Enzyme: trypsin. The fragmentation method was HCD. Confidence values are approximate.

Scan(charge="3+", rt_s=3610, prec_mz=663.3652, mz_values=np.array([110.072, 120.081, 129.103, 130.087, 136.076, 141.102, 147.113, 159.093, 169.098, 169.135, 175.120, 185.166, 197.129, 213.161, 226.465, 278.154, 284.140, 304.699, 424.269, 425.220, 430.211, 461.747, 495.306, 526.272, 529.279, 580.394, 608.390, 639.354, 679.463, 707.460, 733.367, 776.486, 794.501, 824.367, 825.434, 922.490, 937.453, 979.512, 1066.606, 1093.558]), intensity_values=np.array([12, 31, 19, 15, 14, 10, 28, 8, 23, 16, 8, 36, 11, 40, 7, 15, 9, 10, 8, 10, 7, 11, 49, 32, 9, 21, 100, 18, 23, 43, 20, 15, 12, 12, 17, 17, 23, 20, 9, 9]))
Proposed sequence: RPAVALVSTNGPWITFMK
Certainty: confident, 99%
Modifications: none
Molecular formula: C92H146N24O23S
Monoisotopic mass: 1987.0713 Da
Explained intensity: 81%
Bonds covered: 13 of 17
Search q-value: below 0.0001
Measured neutral mass: 1987.074 Da
Ions assigned: 147.113 (y_1+) | 278.154 (y_2+) | 425.220 (y_3+) | 526.272 (y_4+) | 639.354 (y_5+) | 825.434 (y_6+) | 922.490 (y_7+) | 461.747 (y_7++) | 979.512 (y_8+) | 1093.558 (y_9+) | 424.269 (b_4+) | 495.306 (b_5+) | 608.390 (b_6+) | 304.699 (b_6++) | 707.460 (b_7+) | 1066.606 (b_11+) | 129.103 (y_1-H2O+) | 130.087 (y_1-NH3+) | 776.486 (b_8-H2O+) | 580.394 (a_6+) | 679.463 (a_7+) | 141.102 (int(PA-CO)) | 169.098 (int(PA)) | 185.166 (int(LV-CO)) | 213.161 (int(LV)) | 284.140 (int(PW)) | 120.081 (immonium F) | 159.093 (immonium W)